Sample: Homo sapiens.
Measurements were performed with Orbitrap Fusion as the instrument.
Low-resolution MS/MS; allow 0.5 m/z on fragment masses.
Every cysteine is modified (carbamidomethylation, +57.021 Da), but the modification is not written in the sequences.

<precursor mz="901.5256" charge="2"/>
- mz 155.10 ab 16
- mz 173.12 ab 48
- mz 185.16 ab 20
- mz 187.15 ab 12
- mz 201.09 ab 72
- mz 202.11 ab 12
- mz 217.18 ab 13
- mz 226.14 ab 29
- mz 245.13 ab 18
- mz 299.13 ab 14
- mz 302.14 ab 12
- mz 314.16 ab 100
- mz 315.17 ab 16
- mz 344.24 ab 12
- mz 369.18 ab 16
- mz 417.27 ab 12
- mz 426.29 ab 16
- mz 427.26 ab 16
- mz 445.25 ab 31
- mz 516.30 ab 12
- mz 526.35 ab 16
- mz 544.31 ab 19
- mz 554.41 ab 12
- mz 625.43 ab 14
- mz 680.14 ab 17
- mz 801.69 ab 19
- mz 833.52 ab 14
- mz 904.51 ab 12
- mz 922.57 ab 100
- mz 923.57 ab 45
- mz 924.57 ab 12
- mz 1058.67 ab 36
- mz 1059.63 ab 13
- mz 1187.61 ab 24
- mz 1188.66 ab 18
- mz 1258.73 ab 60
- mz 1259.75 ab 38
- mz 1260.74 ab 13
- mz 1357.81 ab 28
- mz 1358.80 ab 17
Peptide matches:
1) TVLMVAEK(+8)PSLAQSIAK(+8) - very strong
Modifications: a heavy SILAC label on K8 and a heavy SILAC label on K17 | Chemical formula: C67[13C]12H140N16[15N]4O24S | Monoisotopic mass: 1801.0354 Da | Matched intensity: 77% | Bond coverage: 12 of 16 | Protein match: DNA topoisomerase 3-beta-1 (TOP3B, O95985) | Location: 3-19 | Taxon: Homo sapiens | Measured neutral mass: 1801.037 Da
Marked peaks: 155.10: y1 | 226.14: y2 | 426.29: y4 | 554.41: y5 | 625.43: y6 | 922.57: y9 | 1058.67: y10 | 1187.61: y11 | 1258.73: y12 | 1357.81: y13 | 801.69: y15++ | 201.09: b2 | 314.16: b3 | 445.25: b4 | 544.31: b5 | 904.51: y9-H2O | 526.35: b5-H2O | 173.12: a2 | 417.27: a4 | 516.30: a5 | 923.57: y9 isotope | 1059.63: y10 isotope | 1188.66: y11 isotope | 1259.75: y12 isotope